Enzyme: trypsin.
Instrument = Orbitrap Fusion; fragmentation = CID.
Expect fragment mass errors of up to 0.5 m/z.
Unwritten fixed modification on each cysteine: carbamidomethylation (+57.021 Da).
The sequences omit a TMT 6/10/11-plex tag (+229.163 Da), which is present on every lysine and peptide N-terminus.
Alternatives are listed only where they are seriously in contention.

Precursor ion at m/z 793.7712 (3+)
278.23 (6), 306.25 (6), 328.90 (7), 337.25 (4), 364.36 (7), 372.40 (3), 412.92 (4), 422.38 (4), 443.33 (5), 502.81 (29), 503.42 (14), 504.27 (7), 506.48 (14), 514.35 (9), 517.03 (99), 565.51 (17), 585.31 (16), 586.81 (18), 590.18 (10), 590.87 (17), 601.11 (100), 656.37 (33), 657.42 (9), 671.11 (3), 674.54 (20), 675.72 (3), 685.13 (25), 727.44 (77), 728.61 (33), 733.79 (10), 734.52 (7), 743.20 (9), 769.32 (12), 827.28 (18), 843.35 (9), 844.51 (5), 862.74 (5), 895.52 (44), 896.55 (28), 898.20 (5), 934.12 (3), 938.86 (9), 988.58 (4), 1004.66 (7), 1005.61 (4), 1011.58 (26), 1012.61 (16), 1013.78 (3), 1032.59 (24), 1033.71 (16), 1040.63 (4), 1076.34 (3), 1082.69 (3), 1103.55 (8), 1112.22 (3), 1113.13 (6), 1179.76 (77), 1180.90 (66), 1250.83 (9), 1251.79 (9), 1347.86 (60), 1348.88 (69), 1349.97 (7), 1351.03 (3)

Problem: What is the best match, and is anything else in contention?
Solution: AAAAAAAPAHPAPAPAPIEVTER (99%)

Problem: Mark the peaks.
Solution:
y_7	843.35
y_7^2	422.38
y_9	1011.58
y_9^2	506.48
y_10	1082.69
y_11	1179.76
y_11^2	590.18
y_12	1250.83
y_13	1347.86
y_13^2	674.54
y_14^2	743.20
y_16^2	827.28
y_17^2	862.74
y_18^2	898.20
b_2	372.40
b_3	443.33
b_4	514.35
b_5	585.31
b_6	656.37
b_7	727.44
b_9	895.52
b_10	1032.59
b_10^2	517.03
b_11^2	565.51
b_12^2	601.11
b_14^2	685.13
b_19^2	938.86
b_22^2	1103.55
b_15^2 or y_14-18^2	733.79
b_16^2 or y_15-18^2	769.32
b_6 isotope	657.42
b_7 isotope	728.61
y_7 isotope	844.51
b_9 isotope	896.55
y_9 isotope	1012.61
b_10 isotope	1033.71
y_11 isotope	1180.90